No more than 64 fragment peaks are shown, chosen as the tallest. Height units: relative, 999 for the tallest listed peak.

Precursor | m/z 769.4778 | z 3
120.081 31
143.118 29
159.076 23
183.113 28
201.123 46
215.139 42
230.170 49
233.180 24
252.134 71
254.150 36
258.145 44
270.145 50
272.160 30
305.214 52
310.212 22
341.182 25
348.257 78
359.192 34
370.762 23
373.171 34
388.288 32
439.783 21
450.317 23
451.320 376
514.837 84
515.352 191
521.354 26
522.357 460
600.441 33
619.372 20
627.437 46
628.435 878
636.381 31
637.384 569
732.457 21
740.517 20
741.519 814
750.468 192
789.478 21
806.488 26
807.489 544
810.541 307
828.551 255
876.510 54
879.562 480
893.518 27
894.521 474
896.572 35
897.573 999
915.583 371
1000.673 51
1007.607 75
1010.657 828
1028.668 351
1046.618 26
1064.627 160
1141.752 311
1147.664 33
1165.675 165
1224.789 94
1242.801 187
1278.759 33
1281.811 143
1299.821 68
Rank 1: [+304.2071]-PLIISSLITGLSGLDAK[+304.2071]
Match confidence: 0.99
Modified residues: a TMTpro tag on the N-terminus and a TMTpro tag on K17; Precursor mass error: -0.1 ppm; Matched intensity: 88%; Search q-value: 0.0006; Measured neutral mass: 2305.412 Da; Cleavage: one end was not made by the enzyme; Residues whose order the peaks leave open: P1-L2
Fragment ions:
159.076,TG internal
183.113,IS-H2O internal
201.123,IS internal
215.139,IT internal
254.150,ITG-H2O internal
258.145,GLS internal
272.160,ITG internal
305.214,tag ion
359.192,TGLS internal
373.171,SGLD internal
451.320,y_1
515.352,b_2
522.357,y_2
600.441,a_3
619.372,y_3-H2O
628.435,b_3
637.384,y_3
732.457,y_4-H2O
741.519,b_4
750.468,y_4
789.478,y_5-H2O
807.489,y_5
810.541,b_5-H2O
828.551,b_5
876.510,y_6-H2O
894.521,y_6
897.573,b_6-H2O
915.583,b_6
1000.673,a_7
1007.607,y_7
1010.657,b_7-H2O
1028.668,b_7
1046.618,y_8-H2O
1064.627,y_8
1141.752,b_8
1147.664,y_9-H2O
1165.675,y_9
1224.789,b_9-H2O
1242.801,b_9
1278.759,y_10
1281.811,b_10-H2O
1299.821,b_10

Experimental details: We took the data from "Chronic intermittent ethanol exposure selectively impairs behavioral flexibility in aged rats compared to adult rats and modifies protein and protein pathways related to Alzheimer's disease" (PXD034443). Species sampled: Rattus norvegicus. The sample: material: hippocampus; time: aged (70 weeks old at start); tmt mix: ethanol gavage and water gavage rats; fraction: 13. The protease here was trypsin. The experiment used Q Exactive HF as its mass spectrometer.